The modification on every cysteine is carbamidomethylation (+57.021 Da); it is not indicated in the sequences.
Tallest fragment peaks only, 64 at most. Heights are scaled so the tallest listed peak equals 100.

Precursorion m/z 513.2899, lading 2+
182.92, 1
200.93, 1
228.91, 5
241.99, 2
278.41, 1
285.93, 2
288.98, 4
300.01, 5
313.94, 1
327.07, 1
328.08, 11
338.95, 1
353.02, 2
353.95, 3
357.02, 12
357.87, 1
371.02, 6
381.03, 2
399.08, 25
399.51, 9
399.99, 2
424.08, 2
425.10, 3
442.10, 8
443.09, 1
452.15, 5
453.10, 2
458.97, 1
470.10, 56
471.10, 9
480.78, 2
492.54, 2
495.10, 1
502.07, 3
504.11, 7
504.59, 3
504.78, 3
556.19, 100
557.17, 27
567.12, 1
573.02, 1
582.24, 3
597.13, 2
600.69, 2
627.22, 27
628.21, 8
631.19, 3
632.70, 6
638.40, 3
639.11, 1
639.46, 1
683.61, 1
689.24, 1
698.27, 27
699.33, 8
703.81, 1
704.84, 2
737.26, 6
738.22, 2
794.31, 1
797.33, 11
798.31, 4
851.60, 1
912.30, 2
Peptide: LDVAAPGIGGR
How sure: very high, 99%
Chemical formula: C44H76N14O14; Mass error: -1.3 ppm; Explained intensity: 78%; Backbone bonds with an ion: 6 of 10; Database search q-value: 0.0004; Observed mass: 1024.565 Da; Order not fixed by the main ion series: P6-I8, G9-R11
Fragment annotation:
b2+	228.91
y3+	288.98
a3+	300.01
b3+	328.08
a4+	371.02
b4+	399.08
y9++	399.51
b5-H2O+	452.15
b5-H2O+ 13C	453.10
b5+	470.10
b5+ 13C	471.10
y6+	556.19
y6+ 13C	557.17
y7+	627.22
y7+ 13C	628.21
y8+	698.27
y8+ 13C	699.33
b8+	737.26
b8+ 13C	738.22
y9+	797.33
y9+ 13C	798.31
y10+	912.30

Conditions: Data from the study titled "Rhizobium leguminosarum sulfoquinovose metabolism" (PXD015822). The biological material was derived from Rhizobium cf. leguminosarum. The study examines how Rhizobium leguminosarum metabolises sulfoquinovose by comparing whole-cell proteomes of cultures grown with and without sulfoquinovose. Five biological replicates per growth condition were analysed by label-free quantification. Recorded for this sample: material: whole cell lysate; treatment: sulfoquinovose. Enzymatic digestion was performed using trypsin. Instrument used: LTQ Orbitrap Elite. Fragmentation used: CID. Fragments were measured at unit resolution, so match them within 0.5 m/z.